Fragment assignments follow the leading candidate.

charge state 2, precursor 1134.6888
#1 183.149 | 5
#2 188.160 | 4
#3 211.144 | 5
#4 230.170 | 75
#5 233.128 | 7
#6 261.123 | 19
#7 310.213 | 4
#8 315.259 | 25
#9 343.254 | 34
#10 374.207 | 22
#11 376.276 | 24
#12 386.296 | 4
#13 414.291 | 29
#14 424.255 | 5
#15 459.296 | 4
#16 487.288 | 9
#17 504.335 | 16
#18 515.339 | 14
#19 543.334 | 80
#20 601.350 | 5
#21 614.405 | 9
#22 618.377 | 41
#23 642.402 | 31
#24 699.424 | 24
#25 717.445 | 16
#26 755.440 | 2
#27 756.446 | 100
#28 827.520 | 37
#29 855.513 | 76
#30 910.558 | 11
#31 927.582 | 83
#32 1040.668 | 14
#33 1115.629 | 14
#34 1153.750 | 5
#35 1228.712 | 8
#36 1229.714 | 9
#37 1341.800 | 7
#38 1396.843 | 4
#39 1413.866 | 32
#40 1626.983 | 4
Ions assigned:
376.276	y1 +K(+229.16)
504.335	y2 +Q
618.377	y3 +N
717.445	y4 +V
927.582	y6 +PL
1040.668	y7 +L
1153.750	y8 +L
1413.866	y10 +PY
1626.983	y13 +GGV
343.254	b1 +(+229.16)-I
414.291	b2 +A
543.334	b3 +E
642.402	b4 +V
699.424	b5 +G
756.446	b6 +G
855.513	b7 +V
1115.629	b9 +PY
1228.712	b10 +L
1341.800	b11 +L
601.350	y3-NH3
910.558	y6-NH3
1396.843	y10-NH3
315.259	a1
386.296	a2
515.339	a3
614.405	a4
827.520	a7
183.149	internal LP-CO
211.144	internal LP
233.128	internal PY-CO
261.123	internal PY
310.213	internal PLV
374.207	internal PYL
424.255	internal PLVN
487.288	internal PYLL
230.170	intact tag
1229.714	b10 13C
Leading candidate: (+229.16)-IAEVGGVPYLLPLVNQK(+229.16) 0.99
Chemical formula: C101[13C]8H180N22[15N]2O27
Calculated mass: 2267.3659 Da
Precursor error: -1.3 ppm
Explained intensity: 99%
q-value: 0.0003
Taxon: Homo sapiens
Neutral mass: 2267.363 Da

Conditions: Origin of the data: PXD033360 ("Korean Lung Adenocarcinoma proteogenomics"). Organism: Homo sapiens. Experimental condition: material: lung tissue; clinical group: never-smoker lung adenocarcinoma without EGFR or ALK alteration; extract: tryptic peptides, high-pH reversed-phase fraction, global proteome; fraction: 23. The enzyme used for digestion was trypsin. Spectra were acquired by HCD fragmentation; the instrument was Q Exactive.